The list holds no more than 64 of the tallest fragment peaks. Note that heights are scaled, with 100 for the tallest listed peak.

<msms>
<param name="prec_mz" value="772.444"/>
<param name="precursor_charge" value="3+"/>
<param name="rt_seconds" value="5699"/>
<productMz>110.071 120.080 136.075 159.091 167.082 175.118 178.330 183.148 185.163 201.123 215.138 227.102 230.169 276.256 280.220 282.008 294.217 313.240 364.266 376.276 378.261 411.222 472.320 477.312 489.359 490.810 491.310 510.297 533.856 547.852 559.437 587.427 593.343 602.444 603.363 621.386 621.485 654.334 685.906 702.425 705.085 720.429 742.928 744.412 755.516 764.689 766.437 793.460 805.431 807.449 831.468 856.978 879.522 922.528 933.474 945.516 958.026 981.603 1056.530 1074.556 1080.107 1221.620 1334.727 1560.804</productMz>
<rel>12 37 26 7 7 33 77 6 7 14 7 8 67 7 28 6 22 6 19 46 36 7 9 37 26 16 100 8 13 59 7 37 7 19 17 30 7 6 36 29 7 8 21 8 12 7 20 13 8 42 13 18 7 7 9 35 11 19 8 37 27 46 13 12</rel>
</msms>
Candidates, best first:
1) [+229.1629]-K[+229.1629]PAPEIFENEVMALLR (prob. 0.99)
Elemental formula: C100[13C]8H177N23[15N]2O28S
Calculated mass: 2314.3125 Da
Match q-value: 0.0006
Protein match: Succinate dehydrogenase assembly factor 2, mitochondrial (SDHAF2, Q9NX18)
Protein positions: 126-141
Organism: Homo sapiens
Observed mass: 2314.310 Da
Peptide ends: one end was not made by the enzyme
Order not shown by the fragments: P2-A3, P4-E5
Annotation:
| m/z | ion |
|---|---|
| 175.118 | y1 |
| 472.320 | y4 |
| 603.363 | y5 |
| 702.425 | y6 |
| 831.468 | y7 |
| 945.516 | y8 |
| 1074.556 | y9 |
| 1221.620 | y10 |
| 1560.804 | y13 |
| 587.427 | b1 |
| 294.217 | b1^2+ |
| 755.516 | b3 |
| 378.261 | b3^2+ |
| 981.603 | b5 |
| 491.310 | b5^2+ |
| 547.852 | b6^2+ |
| 621.386 | b7^2+ |
| 685.906 | b8^2+ |
| 742.928 | b9^2+ |
| 807.449 | b10^2+ |
| 856.978 | b11^2+ |
| 958.026 | b13^2+ |
| 559.437 | a1 |
| 766.437 | parent-H2O^3+ |
| 227.102 | PE internal |
| 411.222 | APEI internal |
| 120.080 | imm F |
| 230.169 | whole tag |

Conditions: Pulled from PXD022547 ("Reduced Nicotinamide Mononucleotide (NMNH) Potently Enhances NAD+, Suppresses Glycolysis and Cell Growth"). Taxonomy: Homo sapiens. Experimental condition: material: cultured cells. Proteolysis was carried out with trypsin. Recorded with HCD fragmentation (instrument: Orbitrap Fusion Lumos).